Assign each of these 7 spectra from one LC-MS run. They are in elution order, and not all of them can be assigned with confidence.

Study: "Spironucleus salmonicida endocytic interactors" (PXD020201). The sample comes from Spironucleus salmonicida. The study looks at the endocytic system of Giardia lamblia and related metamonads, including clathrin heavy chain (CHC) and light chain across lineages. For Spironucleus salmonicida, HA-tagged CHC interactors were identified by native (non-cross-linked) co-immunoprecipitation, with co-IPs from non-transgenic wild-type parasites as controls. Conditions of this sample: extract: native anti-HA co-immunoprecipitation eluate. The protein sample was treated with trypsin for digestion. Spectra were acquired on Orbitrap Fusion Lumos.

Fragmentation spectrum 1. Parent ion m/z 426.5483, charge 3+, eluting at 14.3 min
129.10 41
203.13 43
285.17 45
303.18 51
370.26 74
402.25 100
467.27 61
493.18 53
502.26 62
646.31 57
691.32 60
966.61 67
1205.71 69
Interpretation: RQLSM[+15.9949]DEVQR
Confidence in the match: fair
Peak labels:
b2+	285.17
y2+	303.18
a3+	370.26
y3+	402.25
b4-H2O+	467.27
y5+	646.31

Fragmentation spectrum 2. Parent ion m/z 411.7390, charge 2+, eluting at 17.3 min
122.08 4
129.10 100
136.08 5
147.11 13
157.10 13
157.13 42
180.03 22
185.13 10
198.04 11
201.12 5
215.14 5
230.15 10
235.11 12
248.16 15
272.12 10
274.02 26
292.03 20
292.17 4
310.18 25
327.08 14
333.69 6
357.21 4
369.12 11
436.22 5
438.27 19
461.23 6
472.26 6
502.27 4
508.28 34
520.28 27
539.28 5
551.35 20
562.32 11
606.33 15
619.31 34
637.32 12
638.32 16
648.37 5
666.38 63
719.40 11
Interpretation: GVDIKYK
Confidence in the match: good
Mods: none | Calculated monoisotopic mass: 821.4647 Da | Error: -1.5 ppm | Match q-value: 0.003
Peak labels:
a2+	129.10
immonium Y	136.08
y1+	147.11
b2+	157.10
b3+	272.12
y2-H2O+	292.17
y2+	310.18
y5++	333.69
internal DIK	357.21
y3+	438.27
internal DIKY	520.28
y4+	551.35
y5-H2O+	648.37
y5+	666.38

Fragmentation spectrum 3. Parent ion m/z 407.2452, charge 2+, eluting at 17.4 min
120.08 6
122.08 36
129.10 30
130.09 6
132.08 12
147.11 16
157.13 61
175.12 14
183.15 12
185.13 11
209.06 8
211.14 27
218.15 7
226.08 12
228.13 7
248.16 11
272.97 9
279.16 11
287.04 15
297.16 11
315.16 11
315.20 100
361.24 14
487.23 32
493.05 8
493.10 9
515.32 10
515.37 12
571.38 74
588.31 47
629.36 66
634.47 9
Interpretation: AINSIPAK
Confidence in the match: good
Mods: none | Calculated monoisotopic mass: 812.4756 Da | Error: +0.3 ppm | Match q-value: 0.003
Peak labels:
y1-H2O+	129.10
y1-NH3+	130.09
y1+	147.11
a2+	157.13
b2+	185.13
y2+	218.15
internal INS-H2O	297.16
internal INS	315.16
y3+	315.20
y5+	515.32
y6+	629.36

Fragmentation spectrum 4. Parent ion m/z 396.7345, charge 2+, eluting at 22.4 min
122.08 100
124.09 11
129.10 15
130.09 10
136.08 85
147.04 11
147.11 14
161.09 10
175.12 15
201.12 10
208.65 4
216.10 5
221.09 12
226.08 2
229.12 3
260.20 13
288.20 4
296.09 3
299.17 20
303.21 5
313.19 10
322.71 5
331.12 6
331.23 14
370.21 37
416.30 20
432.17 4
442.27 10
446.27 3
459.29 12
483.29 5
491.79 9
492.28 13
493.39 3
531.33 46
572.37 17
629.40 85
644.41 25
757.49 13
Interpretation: YGLQAIK
Confidence in the match: firm
Mods: none | Calculated monoisotopic mass: 791.4541 Da | Error: +0.4 ppm | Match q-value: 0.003
Peak labels:
y1-H2O+	129.10
y1-NH3+	130.09
immonium Y	136.08
y1+	147.11
b2+	221.09
y2+	260.20
internal GLQ	299.17
internal LQA	313.19
y3+	331.23
internal GLQA	370.21
y4-NH3+	442.27
y4+	459.29
y5+	572.37
y6+	629.40

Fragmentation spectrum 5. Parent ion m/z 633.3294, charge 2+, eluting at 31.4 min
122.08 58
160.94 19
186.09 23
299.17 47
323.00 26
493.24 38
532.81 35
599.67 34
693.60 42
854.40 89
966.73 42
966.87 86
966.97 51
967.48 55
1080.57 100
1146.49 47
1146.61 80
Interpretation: NALLDYFNAPK
Confidence in the match: good
Mods: none | Calculated monoisotopic mass: 1264.6452 Da | Error: -0.7 ppm | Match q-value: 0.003
Peak labels:
b2+	186.09
b3+	299.17
y7+	854.40
y8+	967.48
y9+	1080.57

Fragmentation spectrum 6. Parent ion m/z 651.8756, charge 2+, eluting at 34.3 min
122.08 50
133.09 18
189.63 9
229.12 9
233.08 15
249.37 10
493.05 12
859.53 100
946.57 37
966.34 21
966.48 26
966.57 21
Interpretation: LDQSPIFTIIR
Confidence in the match: good
Mods: none | Calculated monoisotopic mass: 1301.7343 Da | Error: +1.8 ppm | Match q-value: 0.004
Peak labels:
b2+	229.12
y7+	859.53
y8+	946.57

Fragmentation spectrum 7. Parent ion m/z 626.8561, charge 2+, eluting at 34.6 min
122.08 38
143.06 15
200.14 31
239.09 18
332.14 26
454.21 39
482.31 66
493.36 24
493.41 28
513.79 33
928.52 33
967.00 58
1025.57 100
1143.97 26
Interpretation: NLPADFLPLPR
Confidence in the match: good
Mods: none | Calculated monoisotopic mass: 1251.6976 Da | Error: +0.1 ppm | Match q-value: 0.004
Peak labels:
a2+	200.14
y4+	482.31
y8+	928.52
y9+	1025.57